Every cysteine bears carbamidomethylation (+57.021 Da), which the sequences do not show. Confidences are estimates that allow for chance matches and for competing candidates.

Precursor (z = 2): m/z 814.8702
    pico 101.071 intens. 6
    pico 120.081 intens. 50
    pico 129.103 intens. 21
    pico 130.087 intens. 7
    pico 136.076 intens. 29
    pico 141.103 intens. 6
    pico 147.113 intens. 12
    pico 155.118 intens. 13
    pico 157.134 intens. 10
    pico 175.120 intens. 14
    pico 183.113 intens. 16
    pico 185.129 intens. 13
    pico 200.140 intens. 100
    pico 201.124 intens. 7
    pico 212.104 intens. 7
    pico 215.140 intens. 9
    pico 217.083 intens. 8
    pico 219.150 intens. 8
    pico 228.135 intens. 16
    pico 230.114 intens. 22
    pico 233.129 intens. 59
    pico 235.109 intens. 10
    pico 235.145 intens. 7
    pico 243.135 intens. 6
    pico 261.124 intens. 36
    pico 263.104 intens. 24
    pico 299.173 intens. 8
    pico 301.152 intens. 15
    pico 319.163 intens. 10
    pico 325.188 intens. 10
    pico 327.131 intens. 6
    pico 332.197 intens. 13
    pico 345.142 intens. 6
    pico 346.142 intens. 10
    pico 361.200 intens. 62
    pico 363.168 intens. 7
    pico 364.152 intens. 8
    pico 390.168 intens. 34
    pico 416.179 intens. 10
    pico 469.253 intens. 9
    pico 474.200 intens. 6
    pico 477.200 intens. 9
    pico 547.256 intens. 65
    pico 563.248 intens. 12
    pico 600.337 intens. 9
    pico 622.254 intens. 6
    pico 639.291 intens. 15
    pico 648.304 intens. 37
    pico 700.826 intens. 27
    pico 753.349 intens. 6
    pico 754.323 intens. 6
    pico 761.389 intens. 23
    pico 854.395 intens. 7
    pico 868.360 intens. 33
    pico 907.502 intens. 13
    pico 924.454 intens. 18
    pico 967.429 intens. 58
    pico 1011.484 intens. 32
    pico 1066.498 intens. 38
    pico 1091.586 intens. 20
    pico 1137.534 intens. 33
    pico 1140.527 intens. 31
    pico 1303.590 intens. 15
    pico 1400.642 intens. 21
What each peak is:
175.120	y1 +R
361.200	y2 +W
639.291	y4 +YD
754.323	y5 +D
868.360	y6 +N
967.429	y7 +V
1066.498	y8 +V
1137.534	y9 +A
263.104	b2 +FD
364.152	b3 +T
563.248	b5 +QA
761.389	b7 +VV
346.142	b3-18
474.200	b4-18
235.109	a2
299.173	int QAV
301.152	int TQA
327.131	int DTQ-18
345.142	int DTQ
416.179	int DTQA
101.071	imm. Q
120.081	imm. F
136.076	imm. Y
Best match: FDTQAVVNDYDWR
Probability correct: 0.99
Modified residues: none
Precursor neutral mass: 1627.726 Da
Order not fixed by the main ion series: F1-D2, Y10-D11
Probable co-eluting peptide: NLPYESYITPMGDK [z=2] - y1 147.113, b2 228.135, y3 319.163, b3 325.188, y5 547.256, y6 648.304, y8 924.454, y9 1011.484, y10 1140.527, y11 1303.590, y12 1400.642

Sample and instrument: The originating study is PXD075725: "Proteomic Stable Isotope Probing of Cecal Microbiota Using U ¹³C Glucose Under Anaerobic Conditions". Experimental condition: organism: mouse cecal microbiota; treatment: 100% U-13C glucose labelling; medium: deoxygenated M9 medium with 0.3 g/L sodium thioglycolate; setting: anaerobic incubation. The proteins underwent trypsin digestion. Instrument: Orbitrap Fusion Lumos; fragmentation: HCD.